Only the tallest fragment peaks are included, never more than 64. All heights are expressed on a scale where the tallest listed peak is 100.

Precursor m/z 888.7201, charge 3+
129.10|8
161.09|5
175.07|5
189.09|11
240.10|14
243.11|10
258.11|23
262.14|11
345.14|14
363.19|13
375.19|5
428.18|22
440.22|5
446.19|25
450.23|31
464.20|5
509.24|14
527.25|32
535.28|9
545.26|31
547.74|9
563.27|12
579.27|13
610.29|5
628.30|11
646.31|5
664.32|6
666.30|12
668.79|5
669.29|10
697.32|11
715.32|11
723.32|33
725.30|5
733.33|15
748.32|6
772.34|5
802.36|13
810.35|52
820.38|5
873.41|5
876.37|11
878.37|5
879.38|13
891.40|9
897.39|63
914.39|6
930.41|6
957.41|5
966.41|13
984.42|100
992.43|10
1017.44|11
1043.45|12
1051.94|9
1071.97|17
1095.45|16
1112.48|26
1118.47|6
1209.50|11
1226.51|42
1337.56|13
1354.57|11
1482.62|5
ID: TSSSTVTSSAGSEQQNQSSSGSESTDK, probability 0.99
Modifications: none
Calculated mass: 2663.1278 Da
Cleavages seen: 18 of 26
Protein: RING1 and YY1-binding protein (RYBP, Q8N488)
Stretches of unproven order: T1-S2, S3-T5, S9-A10, G11-Q14, D26-K27
What each peak is: {"129.10": "y1-H2O", "161.09": "a2", "175.07": "int. SS", "189.09": "b2", "243.11": "int. QN", "258.11": "b3-H2O", "262.14": "y2", "345.14": "b4-H2O", "363.19": "y3", "375.19": "int. SSTV", "446.19": "b5-H2O", "450.23": "y4", "464.20": "b5", "535.28": "a6", "545.26": "b6-H2O", "547.74": "y11-H2O(2+)", "563.27": "b6", "579.27": "y5", "646.31": "b7-H2O", "664.32": "b7", "666.30": "y6", "668.79": "y13-H2O(2+)", "669.29": "y13-NH3(2+)", "723.32": "y7", "810.35": "y8", "820.38": "b9-H2O", "878.37": "y17(2+)", "879.38": "y9-H2O", "891.40": "b10-H2O", "897.39": "y9", "957.41": "y19(2+)", "966.41": "y10-H2O", "984.42": "y10", "1095.45": "y11-NH3", "1112.48": "y11", "1209.50": "y12-NH3", "1226.51": "y12", "1337.56": "y13-NH3", "1354.57": "y13"}

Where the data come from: Organism of origin: Homo sapiens. Method used for fragmentation: HCD.